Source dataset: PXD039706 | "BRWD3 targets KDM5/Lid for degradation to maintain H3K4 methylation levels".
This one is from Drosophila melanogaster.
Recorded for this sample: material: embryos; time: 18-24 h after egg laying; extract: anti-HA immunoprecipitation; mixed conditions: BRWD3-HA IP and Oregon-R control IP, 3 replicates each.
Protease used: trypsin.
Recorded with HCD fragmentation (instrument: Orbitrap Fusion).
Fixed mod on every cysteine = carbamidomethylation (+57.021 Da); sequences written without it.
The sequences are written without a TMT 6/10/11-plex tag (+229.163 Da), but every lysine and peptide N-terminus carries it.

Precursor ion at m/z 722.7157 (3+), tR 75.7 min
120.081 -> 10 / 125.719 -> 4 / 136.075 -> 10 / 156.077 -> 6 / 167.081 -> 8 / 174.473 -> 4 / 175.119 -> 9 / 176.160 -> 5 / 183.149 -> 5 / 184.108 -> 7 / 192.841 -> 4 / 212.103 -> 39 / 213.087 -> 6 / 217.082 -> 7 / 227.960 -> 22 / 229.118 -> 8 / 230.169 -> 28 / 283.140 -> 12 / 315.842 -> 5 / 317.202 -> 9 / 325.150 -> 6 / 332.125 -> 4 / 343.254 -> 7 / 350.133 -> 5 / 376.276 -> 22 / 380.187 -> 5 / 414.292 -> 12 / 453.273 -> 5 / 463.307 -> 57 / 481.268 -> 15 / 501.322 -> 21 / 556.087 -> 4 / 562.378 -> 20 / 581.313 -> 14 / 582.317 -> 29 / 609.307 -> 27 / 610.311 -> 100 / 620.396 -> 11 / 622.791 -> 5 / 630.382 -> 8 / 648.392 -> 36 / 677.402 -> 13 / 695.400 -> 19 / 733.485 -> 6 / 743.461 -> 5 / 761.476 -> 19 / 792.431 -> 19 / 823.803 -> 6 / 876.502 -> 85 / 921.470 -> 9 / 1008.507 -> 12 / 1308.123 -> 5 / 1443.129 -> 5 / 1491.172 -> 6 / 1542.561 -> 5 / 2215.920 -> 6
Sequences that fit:
1) LASFIDPNASEDDVSK | 0.99
Modifications: only the fixed ones
Monoisotopic mass: 2165.1258 Da
Explained intensity: 57%
Protein's organism: Drosophila melanogaster
Precursor neutral mass: 2165.125 Da
Residues the ladder does not order: P7-A9
Fragment assignments: y1 (376.276); y2 (463.307); y3 (562.378); y4 (677.402); y5 (792.431); y6 (921.470); y7 (1008.507); b1 (343.254); b2 (414.292); b3 (501.322); b4 (648.392); b5 (761.476); b6 (876.502); b4-H2O (630.382); b5-H2O (743.461); a4 (620.396); a5 (733.485); int. PN-CO (184.108); int. PN (212.103); int. DP (213.087); int. SE (217.082); int. ID (229.118); int. PNA (283.140); immonium F (120.081); intact tag (230.169)